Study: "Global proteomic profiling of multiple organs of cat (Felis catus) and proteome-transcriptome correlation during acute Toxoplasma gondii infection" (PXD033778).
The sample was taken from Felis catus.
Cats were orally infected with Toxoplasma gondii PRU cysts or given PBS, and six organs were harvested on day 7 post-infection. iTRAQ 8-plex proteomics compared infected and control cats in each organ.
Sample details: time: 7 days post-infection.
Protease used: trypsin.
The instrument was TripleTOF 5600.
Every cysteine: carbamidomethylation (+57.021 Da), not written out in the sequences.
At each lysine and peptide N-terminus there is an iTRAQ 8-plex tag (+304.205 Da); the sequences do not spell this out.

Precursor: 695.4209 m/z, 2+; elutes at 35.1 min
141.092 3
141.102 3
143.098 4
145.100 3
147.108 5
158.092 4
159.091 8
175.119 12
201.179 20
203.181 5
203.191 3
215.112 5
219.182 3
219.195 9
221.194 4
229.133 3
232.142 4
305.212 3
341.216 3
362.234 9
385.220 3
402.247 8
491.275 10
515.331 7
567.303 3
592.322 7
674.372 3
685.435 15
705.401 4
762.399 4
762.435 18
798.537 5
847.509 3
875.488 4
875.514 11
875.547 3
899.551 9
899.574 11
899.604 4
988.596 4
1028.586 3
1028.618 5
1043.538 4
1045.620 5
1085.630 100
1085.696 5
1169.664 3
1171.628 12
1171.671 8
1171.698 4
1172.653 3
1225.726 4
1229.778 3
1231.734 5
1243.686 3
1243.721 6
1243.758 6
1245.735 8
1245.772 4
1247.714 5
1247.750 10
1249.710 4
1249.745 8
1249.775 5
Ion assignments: b5 (762.44); y7 (685.44); y1 (175.12); b6 (875.51); y9 (899.57); b2 (491.28); b1 (362.23); y4 (402.25); b3 (592.32); y5 (515.33); b8 (1045.62); y2-NH3 (215.11); y10 (1028.62); b4 (705.40); b7 (988.60); y1-NH3 (158.09); y2 (232.14); intact tag (305.21); internal-GIIG (341.22); y4-NH3 (385.22)
ID: GETLGIIGLGR [99%]
Molecular formula: C54[13C]7H108N17[15N]O18
Precursor error: -1.6 ppm
Matched intensity: 31%
Backbone bonds with an ion: 10 of 10
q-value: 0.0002
Source protein: C-terminal binding protein 1 (CTBP1, A0ABI7VU69)
Precursor neutral mass: 1388.827 Da
Order taken from the database: none